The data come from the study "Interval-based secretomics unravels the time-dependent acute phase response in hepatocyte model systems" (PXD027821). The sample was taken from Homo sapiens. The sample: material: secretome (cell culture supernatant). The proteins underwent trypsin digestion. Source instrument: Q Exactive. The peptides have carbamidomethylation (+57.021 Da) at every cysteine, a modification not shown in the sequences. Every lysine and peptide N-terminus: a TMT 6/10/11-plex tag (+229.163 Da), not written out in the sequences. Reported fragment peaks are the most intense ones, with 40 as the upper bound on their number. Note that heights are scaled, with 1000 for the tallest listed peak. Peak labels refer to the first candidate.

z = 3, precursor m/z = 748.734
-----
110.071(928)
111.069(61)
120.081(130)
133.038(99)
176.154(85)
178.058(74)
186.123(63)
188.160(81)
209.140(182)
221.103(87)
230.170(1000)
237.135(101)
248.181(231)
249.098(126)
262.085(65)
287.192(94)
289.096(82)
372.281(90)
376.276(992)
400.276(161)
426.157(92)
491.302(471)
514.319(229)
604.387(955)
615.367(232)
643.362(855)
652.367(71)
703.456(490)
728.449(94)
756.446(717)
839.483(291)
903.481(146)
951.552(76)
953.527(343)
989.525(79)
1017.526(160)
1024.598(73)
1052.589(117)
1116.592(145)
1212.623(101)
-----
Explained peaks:
376.276 → y_1
491.302 → y_2
604.387 → y_3
703.456 → y_4
287.192 → b_1
400.276 → b_2
514.319 → b_3
643.362 → b_4
756.446 → b_5
903.481 → b_6
1017.526 → b_7
1116.592 → b_8
951.552 → y_6-NH3
839.483 → b_6-CH4SO
953.527 → b_7-CH4SO
1052.589 → b_8-CH4SO
1212.623 → b_9-CH4SO
372.281 → a_2
615.367 → a_4
728.449 → a_5
989.525 → a_7
209.140 → int. HV-CO
237.135 → int. HV
262.085 → int. M[Oxidation]N
289.096 → int. CQ
426.157 → int. CQH
110.071 → imm(H)
230.170 → cleaved tag
Peptide: GLNELM[Oxidation]NVCQHVLDK
Confidence: confident
Other contenders: -
Modified residues: oxidation on M6; Molecular formula: C90[13C]8H164N24[15N]2O29S2; Calculated mass: 2243.1808 Da; Intensity explained: 89%; Backbone bonds with an ion: 12 of 14; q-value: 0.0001; Source protein: DNA-directed RNA polymerases I and III subunit RPAC2 (POLR1D, P0DPB6)